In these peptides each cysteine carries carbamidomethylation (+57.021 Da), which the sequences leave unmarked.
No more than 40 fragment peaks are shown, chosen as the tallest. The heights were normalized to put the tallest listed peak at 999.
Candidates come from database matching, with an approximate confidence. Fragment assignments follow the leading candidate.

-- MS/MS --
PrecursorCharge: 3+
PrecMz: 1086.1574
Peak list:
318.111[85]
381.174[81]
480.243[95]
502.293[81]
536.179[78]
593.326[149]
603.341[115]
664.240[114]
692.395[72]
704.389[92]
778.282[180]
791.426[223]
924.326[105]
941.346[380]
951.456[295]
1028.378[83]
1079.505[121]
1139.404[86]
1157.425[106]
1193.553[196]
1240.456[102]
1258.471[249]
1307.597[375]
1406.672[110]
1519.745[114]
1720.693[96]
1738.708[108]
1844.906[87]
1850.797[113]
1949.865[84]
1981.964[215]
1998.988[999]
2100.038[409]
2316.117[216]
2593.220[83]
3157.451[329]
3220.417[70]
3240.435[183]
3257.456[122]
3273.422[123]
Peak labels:
502.293,y4
603.341,y5 +T
704.389,y6 +T
791.426,y7 +S
951.456,y8 +C
1079.505,y9 +Q
1193.553,y10 +N
1307.597,y11 +N
1406.672,y12 +V
1519.745,y13 +I
1844.906,y16 +PEV
1998.988,y18 +PG
2100.038,y19 +T
2316.117,y21 +SE
2593.220,y23 +NY
318.111,b3 +DAM
536.179,b5 +MS
664.240,b6 +Q
778.282,b7 +N
941.346,b8 +Y
1028.378,b9 +S
1157.425,b10 +E
1258.471,b11 +T
1850.797,b17
1949.865,b18 +V
1981.964,y18-NH3
924.326,b8-NH3
1139.404,b10-H2O
1240.456,b11-H2O
1720.693,b16-NH3
381.174,int. PGPE
480.243,int. PGPEV
593.326,int. PGPEVI
Candidates, best first:
1. DAMMSQNYSETPGPEVIVNNQCSTTNLQK: 99%
Calculated monoisotopic mass: 3255.4482 Da
Backbone bonds with an ion: 19 of 28
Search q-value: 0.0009
Order not fixed by the main ion series: D1-M3, M4-S5, P12-G13, P14-V16, N26-K29

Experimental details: The sample material stems from Mus musculus. Experimental condition: material: sperm from caudal epididymis; time: 8 weeks old; multiplexed genotypes: Tmem232 knockout and wild type. Cleaved with trypsin. Spectrometer: timsTOF Pro. Processing: isotope clusters collapsed and converted to charge 1; other peaks left as measured.